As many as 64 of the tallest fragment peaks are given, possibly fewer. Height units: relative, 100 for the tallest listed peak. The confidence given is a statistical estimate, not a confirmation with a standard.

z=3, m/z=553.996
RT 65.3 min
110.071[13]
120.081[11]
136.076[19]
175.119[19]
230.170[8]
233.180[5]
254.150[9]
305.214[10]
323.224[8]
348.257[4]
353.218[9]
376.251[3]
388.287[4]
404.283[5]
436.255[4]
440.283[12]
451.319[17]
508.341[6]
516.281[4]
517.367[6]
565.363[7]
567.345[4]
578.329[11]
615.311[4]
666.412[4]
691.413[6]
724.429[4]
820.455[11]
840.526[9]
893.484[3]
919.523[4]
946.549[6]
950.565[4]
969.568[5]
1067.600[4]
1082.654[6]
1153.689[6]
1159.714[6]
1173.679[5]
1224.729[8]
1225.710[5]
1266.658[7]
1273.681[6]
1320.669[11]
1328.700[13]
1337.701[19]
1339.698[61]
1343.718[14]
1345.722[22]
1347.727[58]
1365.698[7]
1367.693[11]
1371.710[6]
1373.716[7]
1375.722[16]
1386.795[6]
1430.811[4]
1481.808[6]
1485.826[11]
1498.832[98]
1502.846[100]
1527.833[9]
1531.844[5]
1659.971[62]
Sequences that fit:
1) (+304.21)-MAALAYNLGK(+304.21)	highly likely, 90%
Modifications: a TMTpro tag on the N-terminus and a TMTpro tag on K10
Formula: C63[13C]14H128N14[15N]4O19S
Theoretical neutral mass: 1658.9675 Da
Share of listed intensity explained: 19%
Bonds covered: 6 of 9
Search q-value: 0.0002
Source protein: N-acetylneuraminate (7)9-O-acetyltransferase (Casd1, M0R6Q0)
Residues: 139-148
Species: Rattus norvegicus
Stretches of unproven order: A5-L8
Peak annotations: 136.076 immonium Y; 305.214 cleaved tag; 436.255 b1; 451.319 y1; 508.341 y2; 578.329 b3; 691.413 b4; 969.568 y6; 1082.654 y7; 1153.689 y8; 1224.729 y9; 1659.971 precursor

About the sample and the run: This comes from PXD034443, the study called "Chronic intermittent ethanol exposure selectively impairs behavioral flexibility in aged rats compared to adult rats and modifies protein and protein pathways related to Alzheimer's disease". Sample species: Rattus norvegicus. Sample conditions: material: hippocampus; time: aged (70 weeks old at start); tmt mix: ethanol gavage and water gavage rats; fraction: 21. Digestion protease: trypsin. Mass spectrometer used: Q Exactive HF.